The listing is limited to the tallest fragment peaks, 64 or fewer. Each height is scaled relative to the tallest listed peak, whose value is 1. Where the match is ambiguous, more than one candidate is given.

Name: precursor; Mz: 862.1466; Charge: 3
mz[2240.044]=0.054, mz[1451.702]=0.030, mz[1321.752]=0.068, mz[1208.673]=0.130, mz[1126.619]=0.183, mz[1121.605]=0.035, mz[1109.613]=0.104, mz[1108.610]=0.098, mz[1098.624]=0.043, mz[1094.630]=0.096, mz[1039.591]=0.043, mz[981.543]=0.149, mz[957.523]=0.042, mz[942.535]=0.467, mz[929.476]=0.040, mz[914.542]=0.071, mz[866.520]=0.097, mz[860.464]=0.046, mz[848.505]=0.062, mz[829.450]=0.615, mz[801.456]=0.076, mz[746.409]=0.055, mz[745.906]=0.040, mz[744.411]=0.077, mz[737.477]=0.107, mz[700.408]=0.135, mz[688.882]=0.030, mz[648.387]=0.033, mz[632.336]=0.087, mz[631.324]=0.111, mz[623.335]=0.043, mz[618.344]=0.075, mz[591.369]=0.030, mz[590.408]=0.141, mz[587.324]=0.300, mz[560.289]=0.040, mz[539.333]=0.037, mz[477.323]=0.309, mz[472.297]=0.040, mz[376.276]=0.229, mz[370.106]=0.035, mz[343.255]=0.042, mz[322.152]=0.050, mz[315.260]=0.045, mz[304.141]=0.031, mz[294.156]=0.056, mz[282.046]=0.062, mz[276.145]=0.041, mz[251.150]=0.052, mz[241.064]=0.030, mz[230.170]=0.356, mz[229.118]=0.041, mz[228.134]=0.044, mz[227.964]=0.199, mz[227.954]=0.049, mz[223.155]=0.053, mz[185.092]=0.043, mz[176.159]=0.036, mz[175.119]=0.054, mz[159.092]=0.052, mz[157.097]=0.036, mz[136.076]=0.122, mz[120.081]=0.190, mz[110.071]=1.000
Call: (tmt)-LEDIELPSHLNLDEFLTK(tmt)
Chance of being right: 0.99
Mods: a TMT 6/10/11-plex tag on the N-terminus and a TMT 6/10/11-plex tag on K18
Molecular formula: C112[13C]8H192N24[15N]2O36
Monoisotopic mass: 2583.4202 Da
Mass error: -0.8 ppm
Intensity explained: 79%
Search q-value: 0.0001
Precursor neutral mass: 2583.418 Da
Interpreted peaks: 110.071 is H immonium | 120.081 is F immonium | 157.097 is internal PS-CO | 185.092 is internal PS | 223.155 is internal HL-CO | 228.134 is internal LN | 229.118 is internal DI | 230.170 is whole tag | 251.150 is internal HL | 304.141 is internal PSH-H2O | 315.260 is a1 | 322.152 is internal PSH | 343.255 is b1 | 376.276 is y1 | 472.297 is b2 | 477.323 is y2 | 587.324 is b3 | 590.408 is y3 | 623.335 is b9-H2O²⁺ | 688.882 is b10²⁺ | 700.408 is b4 | 737.477 is y4 | 745.906 is b11²⁺ | 746.409 is b11²⁺ iso1 | 801.456 is a5 | 829.450 is b5 | 848.505 is y5-H2O | 866.520 is y5 | 914.542 is a6 | 942.535 is b6 | 981.543 is y6 | 1039.591 is b7 | 1094.630 is y7 | 1098.624 is a8 | 1108.610 is b8-H2O | 1109.613 is b8-H2O iso1 | 1126.619 is b8 | 1208.673 is y8 | 1321.752 is y9

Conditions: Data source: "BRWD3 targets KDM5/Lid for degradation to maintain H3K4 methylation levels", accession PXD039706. The material is from Drosophila melanogaster. The proteins were cleaved with trypsin. The mass spectrometer used was Orbitrap Fusion, with HCD as the fragmentation method.